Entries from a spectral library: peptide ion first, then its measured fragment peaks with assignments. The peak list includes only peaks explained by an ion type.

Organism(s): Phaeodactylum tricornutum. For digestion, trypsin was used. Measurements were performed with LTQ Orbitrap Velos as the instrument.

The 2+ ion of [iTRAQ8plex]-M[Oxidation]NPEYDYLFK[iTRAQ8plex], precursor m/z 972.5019
#1 136.076: 60.6 = immonium Y
#2 305.210: 52.0 = cleaved tag
#3 341.146: 9.5 = int NPE
#4 390.165: 13.2 = int PEY
#5 392.180: 10.8 = int DYL
#6 451.316: 82.3 = y1
#7 452.244: 51.2 = b1
#8 502.290: 100.0 = b2-64
#9 505.194: 40.8 = int PEYD
#10 566.288: 41.2 = b2
#11 598.383: 58.9 = y2
#12 711.466: 29.1 = y3
#13 728.386: 23.2 = b4-64
#14 792.383: 15.8 = b4
#15 874.533: 26.3 = y4
#16 1006.473: 52.9 = b6-64
#17 1070.474: 30.4 = b6
#18 1169.529: 19.2 = b7-64
#19 1233.530: 10.0 = b7
Confidence: 99%

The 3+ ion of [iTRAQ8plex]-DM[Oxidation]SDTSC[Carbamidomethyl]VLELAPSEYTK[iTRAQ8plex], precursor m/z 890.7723
#1 133.043: 10.2 = immonium C(cam)
#2 136.075: 3.1 = immonium Y
#3 157.097: 6.2 = int PS-28
#4 185.091: 3.6 = int PS
#5 213.160: 3.1 = int VL
#6 215.139: 4.8 = int LE-28
#7 243.134: 20.5 = int LE
#8 296.123: 6.6 = int PSE-18
#9 305.210: 6.8 = cleaved tag
#10 314.135: 7.0 = int PSE
#11 342.199: 3.8 = int VLE
#12 420.235: 5.8 = b1
#13 451.316: 22.4 = y1
#14 514.781: 31.2 = y6(2+)
#15 550.299: 4.9 = y7(2+)
#16 552.362: 16.8 = y2
#17 567.275: 3.4 = b2
#18 715.426: 19.2 = y3
#19 769.329: 8.9 = b4
#20 844.472: 9.1 = y4
#21 870.377: 9.3 = b5
#22 931.500: 12.8 = y5
#23 939.401: 6.5 = b6-18
#24 957.411: 8.5 = b6
#25 1010.547: 4.7 = y6-18
#26 1028.554: 100.0 = y6
#27 1099.589: 18.9 = y7
#28 1117.441: 34.2 = b7
#29 1152.506: 3.1 = b8-64
#30 1212.666: 6.2 = y8
#31 1216.509: 43.3 = b8
#32 1329.599: 6.7 = b9
#33 1458.635: 13.2 = b10
#34 1571.733: 4.3 = b11
#35 1642.751: 3.9 = b12
Confidence: 99%